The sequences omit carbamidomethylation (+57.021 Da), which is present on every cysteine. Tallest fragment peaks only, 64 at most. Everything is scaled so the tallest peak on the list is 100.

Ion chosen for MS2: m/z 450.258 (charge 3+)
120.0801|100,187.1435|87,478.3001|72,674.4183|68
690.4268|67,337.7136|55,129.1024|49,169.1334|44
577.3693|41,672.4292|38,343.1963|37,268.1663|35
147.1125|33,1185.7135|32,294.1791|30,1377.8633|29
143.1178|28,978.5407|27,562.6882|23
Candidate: TIQFGQPVALFK 0.99
Elemental formula: C65H101N15O16; Calculated monoisotopic mass: 1347.7551 Da; Bonds covered: 6 of 11; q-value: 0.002
Peak annotations:
y1: 147.1125
y2: 294.1791
y4: 478.3001
y5: 577.3693
y6: 674.4183
y6++: 337.7136
b3: 343.1963
y1-H2O: 129.1024
a2: 187.1435
int PVA: 268.1663
imm(F): 120.0801

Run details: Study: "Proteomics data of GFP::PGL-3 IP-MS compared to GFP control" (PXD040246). Sample species: Caenorhabditis elegans. Experimental condition: material: embryos; treatment: heat stress (26 °C); extract: GFP-Trap immunoprecipitation. Proteins were proteolysed with trypsin. These are HCD spectra acquired on Orbitrap Exploris 480.